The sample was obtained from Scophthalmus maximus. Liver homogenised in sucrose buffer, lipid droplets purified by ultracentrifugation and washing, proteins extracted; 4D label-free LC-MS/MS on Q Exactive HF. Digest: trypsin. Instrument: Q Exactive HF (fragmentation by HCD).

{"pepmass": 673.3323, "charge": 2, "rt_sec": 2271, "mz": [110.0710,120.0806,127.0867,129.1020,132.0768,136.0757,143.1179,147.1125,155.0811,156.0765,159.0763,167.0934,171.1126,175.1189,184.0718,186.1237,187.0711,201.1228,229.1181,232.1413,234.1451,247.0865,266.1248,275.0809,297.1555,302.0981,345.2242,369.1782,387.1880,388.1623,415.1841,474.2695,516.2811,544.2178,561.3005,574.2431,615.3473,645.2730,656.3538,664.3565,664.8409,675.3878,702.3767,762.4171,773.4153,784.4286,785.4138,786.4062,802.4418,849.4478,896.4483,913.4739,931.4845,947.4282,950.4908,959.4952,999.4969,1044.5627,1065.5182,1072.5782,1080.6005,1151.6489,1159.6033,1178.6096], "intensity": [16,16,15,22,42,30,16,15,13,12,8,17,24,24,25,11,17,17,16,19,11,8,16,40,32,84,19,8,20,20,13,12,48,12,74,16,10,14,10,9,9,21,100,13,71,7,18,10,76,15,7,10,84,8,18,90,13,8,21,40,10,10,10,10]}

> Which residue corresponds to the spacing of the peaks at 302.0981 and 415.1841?
Taking the difference yields 113.0860, in agreement with leucine or isoleucine (L/I), residue mass 113.0841.

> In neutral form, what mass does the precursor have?
1344.650 Da, i.e. (m/z − 1.00728) × 2.

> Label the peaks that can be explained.
y1 at 175.12 | y2 at 232.14 | y3 at 345.22 | y4 at 474.27 | y5 at 561.30 | y7 at 802.44 | y8 at 931.48 | y9 at 1044.56 | y10 at 1159.60 | b2 at 187.07 | b3 at 302.10 | b4 at 415.18 | b5 at 544.22 | y7-H2O at 784.43 | y7-NH3 at 785.41 | y8-H2O at 913.47 | a2 at 159.08 | a4 at 387.19

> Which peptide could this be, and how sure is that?
ADDLEQISELGR
Conf.: secure, 99%

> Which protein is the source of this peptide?
mitogen-activated protein kinase kinase (SMAX5B_020809, A0A2U9CQZ2), residues 52 to 63; number of other genes with the same peptide: 2.

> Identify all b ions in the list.
b2, b3, b4 and b5.

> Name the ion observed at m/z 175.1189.
m/z 175.1189 is due to y1, that is, the last residue (R), charge 1+.

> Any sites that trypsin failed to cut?
None.